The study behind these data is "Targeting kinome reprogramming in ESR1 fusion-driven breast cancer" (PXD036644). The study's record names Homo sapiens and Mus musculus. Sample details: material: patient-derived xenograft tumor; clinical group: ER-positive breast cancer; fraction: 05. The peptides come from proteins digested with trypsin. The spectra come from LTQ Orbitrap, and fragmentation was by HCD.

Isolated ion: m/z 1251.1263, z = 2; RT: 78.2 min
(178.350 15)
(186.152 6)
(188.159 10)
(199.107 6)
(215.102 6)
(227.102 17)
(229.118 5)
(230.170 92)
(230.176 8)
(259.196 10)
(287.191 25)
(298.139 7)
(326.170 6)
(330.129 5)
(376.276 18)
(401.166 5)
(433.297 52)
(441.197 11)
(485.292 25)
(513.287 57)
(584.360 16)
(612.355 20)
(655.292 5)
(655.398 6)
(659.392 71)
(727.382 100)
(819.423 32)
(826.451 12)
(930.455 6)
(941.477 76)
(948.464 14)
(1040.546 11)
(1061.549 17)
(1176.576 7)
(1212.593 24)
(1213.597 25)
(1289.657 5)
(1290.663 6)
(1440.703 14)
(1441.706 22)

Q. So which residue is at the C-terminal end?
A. Lysine, i.e. K.

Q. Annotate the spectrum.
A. {"y1": 376.276, "y2": 433.297, "y4": 659.392, "y5": 819.423, "y6": 948.464, "y7": 1061.549, "y8": 1176.576, "y9": 1289.657, "b1": 287.191, "b3": 513.287, "b4": 612.355, "b5": 727.382, "b6": 826.451, "b7": 941.477, "b8": 1040.546, "b10": 1212.593, "b12": 1440.703, "y6-H2O": 930.455, "a1": 259.196, "a3": 485.292, "a4": 584.360, "int(PE-CO)": 199.107, "int(VD)": 215.102, "int(PE)": 227.102, "int(EV)": 229.118, "int(PEV)": 326.170, "int(DVD)": 330.129, "int(GDID)": 401.166, "int(PEVD)": 441.197, "int(PEVDVD)": 655.292, "whole tag": 230.170, "b10 13C": 1213.597, "y9 13C": 1290.663, "b12 13C": 1441.706}

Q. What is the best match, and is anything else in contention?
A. (+229.16)-GPEVDVDVGDIDIEC(+57.02)PEGK(+229.16)
ID confidence: 0.99

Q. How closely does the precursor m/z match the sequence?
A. The mass error is -1.1 ppm, as the calculated m/z is 1251.1277.